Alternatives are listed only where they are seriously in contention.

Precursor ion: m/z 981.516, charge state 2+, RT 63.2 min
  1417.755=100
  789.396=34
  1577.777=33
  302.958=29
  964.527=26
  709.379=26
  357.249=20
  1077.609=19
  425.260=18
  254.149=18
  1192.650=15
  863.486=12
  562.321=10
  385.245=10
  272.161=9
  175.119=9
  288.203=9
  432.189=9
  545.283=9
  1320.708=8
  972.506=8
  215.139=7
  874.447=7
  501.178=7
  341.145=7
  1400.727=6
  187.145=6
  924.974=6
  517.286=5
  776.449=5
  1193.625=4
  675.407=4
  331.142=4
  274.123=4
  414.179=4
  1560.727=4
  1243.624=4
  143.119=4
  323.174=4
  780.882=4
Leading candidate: LTGIC[Carbamidomethyl]PQDITSTLHHLR
How sure: near certain
Mods: carbamidomethylation on C5 | Formula: C84H140N26O26S | Theoretical neutral mass: 1961.0153 Da | Share of listed intensity explained: 89% | From protein: Histone acetyltransferase KAT6A (KAT6A, Q92794) | Protein positions: 719-735 | Taxon: Homo sapiens | Observed mass: 1961.017 Da | Residues whose order the peaks leave open: none
Peaks accounted for: y1 175.119, y2 288.203, y3 425.260, y4 562.321, y5 675.407, y6 776.449, y7 863.486, y8 964.527, y9 1077.609, y10 1192.650, y11 1320.708, y12 1417.755, y12++ 709.379, y13 1577.777, y13++ 789.396, y15++ 874.447, y16++ 924.974, b2 215.139, b3 272.161, b4 385.245, b5 545.283, b13 1400.727, y13-NH3++ 780.882, b3-H2O 254.149, a2 187.145, a4 357.249, parent-H2O++ 972.506, internal-IC[Carbamidomethyl] 274.123, internal-GIC[Carbamidomethyl] 331.142, internal-PQD 341.145, internal-TGIC[Carbamidomethyl] 432.189, internal-C[Carbamidomethyl]PQD 501.178

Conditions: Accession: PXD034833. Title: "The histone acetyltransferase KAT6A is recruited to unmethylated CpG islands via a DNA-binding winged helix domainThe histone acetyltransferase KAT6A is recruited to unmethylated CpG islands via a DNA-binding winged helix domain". The analysed material came from Homo sapiens. Affinity purification–mass spectrometry to identify interaction partners of the histone acetyltransferase KAT6A. FLAG-HA-tagged wild-type KAT6A, a winged helix WH1 KQ-AA DNA-binding mutant and a FLAG-HA-GFP control were stably expressed in HEK293 cells and immunoprecipitated, in biological triplicates. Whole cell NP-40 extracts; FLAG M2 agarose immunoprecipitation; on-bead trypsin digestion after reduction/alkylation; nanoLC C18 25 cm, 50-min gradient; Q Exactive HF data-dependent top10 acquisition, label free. Experimental condition: strain: HEK293; material: cells; extract: FLAG immunoprecipitation. Digestion was done with trypsin. Instrument: Q Exactive HF (fragmentation by HCD).